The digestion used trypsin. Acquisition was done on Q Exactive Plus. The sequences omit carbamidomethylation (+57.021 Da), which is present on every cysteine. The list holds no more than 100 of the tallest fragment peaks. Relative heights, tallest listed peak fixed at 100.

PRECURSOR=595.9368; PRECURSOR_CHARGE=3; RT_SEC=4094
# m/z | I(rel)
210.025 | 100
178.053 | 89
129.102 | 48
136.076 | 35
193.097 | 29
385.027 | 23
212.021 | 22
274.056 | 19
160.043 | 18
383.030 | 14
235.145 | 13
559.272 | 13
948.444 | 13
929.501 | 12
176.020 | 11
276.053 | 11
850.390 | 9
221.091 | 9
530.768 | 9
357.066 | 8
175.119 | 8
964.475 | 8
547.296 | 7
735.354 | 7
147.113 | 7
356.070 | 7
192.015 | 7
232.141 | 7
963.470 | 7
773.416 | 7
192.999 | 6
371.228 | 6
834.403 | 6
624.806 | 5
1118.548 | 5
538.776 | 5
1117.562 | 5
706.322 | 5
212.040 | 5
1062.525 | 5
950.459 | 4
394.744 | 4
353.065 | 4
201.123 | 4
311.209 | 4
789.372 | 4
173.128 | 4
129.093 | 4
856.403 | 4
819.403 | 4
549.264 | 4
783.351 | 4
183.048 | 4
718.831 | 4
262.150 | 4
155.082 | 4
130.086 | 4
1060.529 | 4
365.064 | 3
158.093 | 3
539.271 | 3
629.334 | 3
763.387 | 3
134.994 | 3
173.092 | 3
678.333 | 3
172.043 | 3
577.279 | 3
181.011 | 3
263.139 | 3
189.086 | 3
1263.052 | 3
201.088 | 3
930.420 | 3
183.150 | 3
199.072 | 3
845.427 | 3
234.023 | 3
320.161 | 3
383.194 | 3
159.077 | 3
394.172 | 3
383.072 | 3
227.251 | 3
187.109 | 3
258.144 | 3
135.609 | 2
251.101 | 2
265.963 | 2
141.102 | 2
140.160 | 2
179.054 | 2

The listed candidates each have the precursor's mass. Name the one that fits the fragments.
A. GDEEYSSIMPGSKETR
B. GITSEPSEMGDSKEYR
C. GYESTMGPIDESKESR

Best fit: C
b and y ion matches: 2 for A, 1 for B and 13 for C.

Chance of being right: 0.99
Labelled peaks:
* 136.076 = Imm-Y
* 193.097 = a2
* 559.272 = y10^2
* 850.390 = y7
* 221.091 = b2
* 530.768 = y9^2
* 175.119 = y1
* 735.354 = y6
* 963.470 = y8
* 624.806 = y11^2
* 1117.562 = y10
* 783.351 = y14^2
* 718.831 = y13^2
* 262.150 = y2
* 1060.529 = y9
* 158.093 = y1-NH3